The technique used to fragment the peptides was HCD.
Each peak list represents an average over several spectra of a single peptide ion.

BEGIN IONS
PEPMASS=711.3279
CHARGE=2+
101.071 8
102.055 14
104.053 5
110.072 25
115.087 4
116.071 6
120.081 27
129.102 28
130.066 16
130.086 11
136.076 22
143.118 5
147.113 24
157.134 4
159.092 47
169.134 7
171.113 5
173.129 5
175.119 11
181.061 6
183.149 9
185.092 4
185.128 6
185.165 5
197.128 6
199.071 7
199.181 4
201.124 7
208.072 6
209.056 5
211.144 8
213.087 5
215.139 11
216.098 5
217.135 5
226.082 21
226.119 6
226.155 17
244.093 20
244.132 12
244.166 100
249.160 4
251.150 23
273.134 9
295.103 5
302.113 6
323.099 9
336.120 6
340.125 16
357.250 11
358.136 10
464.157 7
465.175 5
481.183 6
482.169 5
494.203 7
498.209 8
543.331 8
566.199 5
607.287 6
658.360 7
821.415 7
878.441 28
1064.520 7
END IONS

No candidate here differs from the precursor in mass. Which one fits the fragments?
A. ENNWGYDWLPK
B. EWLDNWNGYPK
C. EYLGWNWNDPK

A, that is, ENNWGYDWLPK. Matches among the b and y ions: 10 for A, 3 for B and 2 for C.

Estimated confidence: 0.99
Identified fragments:
y1 147.113
y2 244.166
y3 357.250
y4 543.331
y5 658.360
y6 821.415
y7 878.441
y8 1064.520
b2 244.093
b3 358.136
y1-H2O 129.102
y1-NH3 130.086
y2-H2O 226.155
b2-H2O 226.082
b3-H2O 340.125
a1 102.055
a2 216.098
internal LP-CO 183.149
internal LP 211.144
internal DW 302.113
internal GYD 336.120
internal YDW 465.175
immonium Y 136.076
immonium W 159.092